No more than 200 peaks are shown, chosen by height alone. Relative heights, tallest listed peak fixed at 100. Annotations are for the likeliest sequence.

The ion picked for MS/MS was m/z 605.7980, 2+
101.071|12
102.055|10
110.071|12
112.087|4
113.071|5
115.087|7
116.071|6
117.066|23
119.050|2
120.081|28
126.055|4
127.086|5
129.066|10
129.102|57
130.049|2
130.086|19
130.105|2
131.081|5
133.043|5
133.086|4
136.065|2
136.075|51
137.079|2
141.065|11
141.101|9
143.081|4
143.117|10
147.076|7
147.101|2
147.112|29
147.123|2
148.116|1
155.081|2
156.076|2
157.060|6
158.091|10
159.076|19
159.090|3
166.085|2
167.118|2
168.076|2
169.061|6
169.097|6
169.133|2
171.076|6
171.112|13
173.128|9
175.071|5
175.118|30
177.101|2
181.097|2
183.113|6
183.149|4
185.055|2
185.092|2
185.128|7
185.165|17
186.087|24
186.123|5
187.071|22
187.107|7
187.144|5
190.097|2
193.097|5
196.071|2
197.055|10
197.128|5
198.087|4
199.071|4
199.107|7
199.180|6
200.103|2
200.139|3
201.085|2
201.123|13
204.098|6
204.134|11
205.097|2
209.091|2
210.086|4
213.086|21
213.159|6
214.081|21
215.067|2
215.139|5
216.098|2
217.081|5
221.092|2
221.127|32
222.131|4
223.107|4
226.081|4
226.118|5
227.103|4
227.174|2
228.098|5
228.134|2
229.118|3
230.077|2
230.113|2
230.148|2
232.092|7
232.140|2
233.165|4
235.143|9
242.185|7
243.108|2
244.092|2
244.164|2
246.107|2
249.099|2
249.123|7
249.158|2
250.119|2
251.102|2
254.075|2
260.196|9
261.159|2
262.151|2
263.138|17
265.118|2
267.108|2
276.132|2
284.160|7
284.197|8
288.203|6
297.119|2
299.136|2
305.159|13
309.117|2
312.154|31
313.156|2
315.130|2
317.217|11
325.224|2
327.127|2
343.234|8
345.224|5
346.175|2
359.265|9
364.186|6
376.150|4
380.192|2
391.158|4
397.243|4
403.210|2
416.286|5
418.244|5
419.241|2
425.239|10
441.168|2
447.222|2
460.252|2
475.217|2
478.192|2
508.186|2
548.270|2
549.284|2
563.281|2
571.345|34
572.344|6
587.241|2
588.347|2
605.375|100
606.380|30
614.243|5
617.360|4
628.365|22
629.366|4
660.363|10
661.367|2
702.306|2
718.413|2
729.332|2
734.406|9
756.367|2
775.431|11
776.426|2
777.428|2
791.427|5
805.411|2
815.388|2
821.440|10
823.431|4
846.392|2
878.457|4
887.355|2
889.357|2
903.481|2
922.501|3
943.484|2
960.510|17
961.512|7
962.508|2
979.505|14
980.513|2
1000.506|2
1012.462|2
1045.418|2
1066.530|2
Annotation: 147.112 = y(1) +K, 260.196 = y(2) +L, 359.265 = y(3) +V, 571.345 = y(5) +PD, 734.406 = y(6) +Y, 821.440 = y(7) +S, 979.505 = y(9) +GT, 1066.530 = y(10) +S, 232.092 = b(2) +[Carbamidomethyl]-SS, 129.102 = y(1)-H2O, 130.086 = y(1)-NH3, 242.185 = y(2)-H2O, 214.081 = b(2)-H2O, 117.066 = a(1), 204.098 = a(2), 228.098 = int. SGT-H2O, 246.107 = int. SGT, 312.154 = int. PDV, 376.150 = int. YPD, 425.239 = int. PDVL, 475.217 = int. YPDV, 136.075 = imm(Y), 130.105 = y(1)-H2O M+1, 137.079 = imm(Y) M+1, 148.116 = y(1) M+1, 313.156 = int. PDV M+1, 572.344 = y(5) M+1, 980.513 = y(9) M+1
Candidate peptides:
- [Carbamidomethyl]-SSGTSYPDVLK 0.35
- SSGTSYPD[Carbamidomethyl]VLK 0.30
- something else 0.35
Precursor neutral mass: 1209.581 Da

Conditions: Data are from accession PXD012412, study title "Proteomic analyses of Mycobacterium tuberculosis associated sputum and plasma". The study's record names Mycobacterium tuberculosis and Homo sapiens. The protein sample was treated with trypsin for digestion. Instrument: Q Exactive, HCD.